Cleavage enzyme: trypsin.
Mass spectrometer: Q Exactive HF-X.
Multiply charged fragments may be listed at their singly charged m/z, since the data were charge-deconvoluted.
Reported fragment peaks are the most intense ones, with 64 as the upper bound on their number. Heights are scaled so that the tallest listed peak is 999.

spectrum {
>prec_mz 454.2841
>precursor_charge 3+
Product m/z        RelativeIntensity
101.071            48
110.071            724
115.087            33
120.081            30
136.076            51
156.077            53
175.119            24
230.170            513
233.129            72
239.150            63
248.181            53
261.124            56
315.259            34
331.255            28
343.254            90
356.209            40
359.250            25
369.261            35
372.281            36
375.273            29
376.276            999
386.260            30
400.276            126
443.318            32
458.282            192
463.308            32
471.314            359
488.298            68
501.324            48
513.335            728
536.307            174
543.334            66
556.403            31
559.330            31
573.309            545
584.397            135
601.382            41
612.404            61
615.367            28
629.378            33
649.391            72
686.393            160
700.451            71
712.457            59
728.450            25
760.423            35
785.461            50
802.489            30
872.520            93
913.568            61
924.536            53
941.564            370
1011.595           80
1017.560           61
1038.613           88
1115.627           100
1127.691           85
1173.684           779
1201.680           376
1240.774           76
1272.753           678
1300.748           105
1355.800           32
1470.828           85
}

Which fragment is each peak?
376.276 y1, 536.307 y2, 649.391 y3, 400.276 b2, 471.314 b3, 584.397 b4, 712.457 b5, 359.250 y1-17, 760.423 y4-17, 372.281 a2, 443.318 a3, 556.403 a4, 101.071 imm. Q, 230.170 whole tag

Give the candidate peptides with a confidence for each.
[TMT6plex]-GIALQLC[Carbamidomethyl]K[TMT6plex], 0.98

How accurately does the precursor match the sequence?
From the calculated m/z, 454.2844, an error of -0.7 ppm follows.

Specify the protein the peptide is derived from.
Dehydrogenase/reductase SDR family member 1 (DHRS1, Q96LJ7), residues 22 to 29.

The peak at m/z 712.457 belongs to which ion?
m/z 712.457 is b5: the first 5 residues (GIALQ), charge 1+.

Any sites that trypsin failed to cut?
None.